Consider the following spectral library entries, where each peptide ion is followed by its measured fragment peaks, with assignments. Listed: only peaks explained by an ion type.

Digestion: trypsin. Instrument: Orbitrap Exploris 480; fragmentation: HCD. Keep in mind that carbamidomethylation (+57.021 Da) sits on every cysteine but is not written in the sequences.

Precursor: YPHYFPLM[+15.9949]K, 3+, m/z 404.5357
129.102 ... 148 [y1-18]; 130.086 ... 50 [y1-17]; 136.076 ... 999 [imm(Y)]; 147.113 ... 86 [y1];
183.149 ... 81 [internal PL-28]; 207.124 ... 60 [internal PH-28]; 211.144 ... 57 [internal PL]; 220.647 ... 37 [y4-64^2+];
230.150 ... 130 [y2-64]; 235.119 ... 313 [internal PH]; 252.646 ... 45 [y4^2+]; 261.126 ... 20 [b2];
273.135 ... 60 [internal HY-28]; 276.137 ... 21 [y2-18]; 283.144 ... 17 [internal YF-28]; 294.148 ... 182 [y2];
301.130 ... 79 [internal HY]; 311.139 ... 13 [internal YF]; 343.234 ... 27 [y3-64]; 358.180 ... 58 [internal PLM[+15.9949]];
380.172 ... 56 [b3-18]; 398.182 ... 175 [b3]; 407.232 ... 41 [y3]; 440.287 ... 165 [y4-64];
444.242 ... 57 [y7-64^2+]; 448.197 ... 21 [internal HYF]; 476.240 ... 36 [y7^2+]; 504.286 ... 134 [y4];
533.251 ... 31 [b8^2+]; 545.253 ... 50 [internal PHYF]; 561.246 ... 43 [b4]; 587.356 ... 32 [y5-64];
642.306 ... 17 [internal PHYFP]; 651.355 ... 33 [y5]; 708.314 ... 22 [b5]; 750.419 ... 37 [y6-64];
755.386 ... 18 [internal PHYFPL]; 814.417 ... 20 [y6]
Est. probability: 99%

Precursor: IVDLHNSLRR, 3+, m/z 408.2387
175.119 ... 617 [y1]; 185.165 ... 767 [a2]; 195.149 ... 164 [b2-18]; 201.124 ... 217 [internal SL];
213.160 ... 134 [b2]; 251.151 ... 168 [internal LH]; 366.177 ... 144 [internal DLH]; 383.210 ... 372 [y6-17^2+];
391.723 ... 407 [y6^2+]; 439.752 ... 131 [y7-17^2+]; 448.265 ... 946 [y7^2+]; 497.267 ... 145 [y8-17^2+];
505.779 ... 999 [y8^2+]; 514.311 ... 101 [y4-17]; 531.334 ... 68 [y4]; 546.798 ... 121 [y9-17^2+];
555.312 ... 649 [y9^2+]; 628.353 ... 357 [y5-17]; 645.381 ... 167 [y5]; 765.413 ... 107 [y6-17]
Est. probability: 99%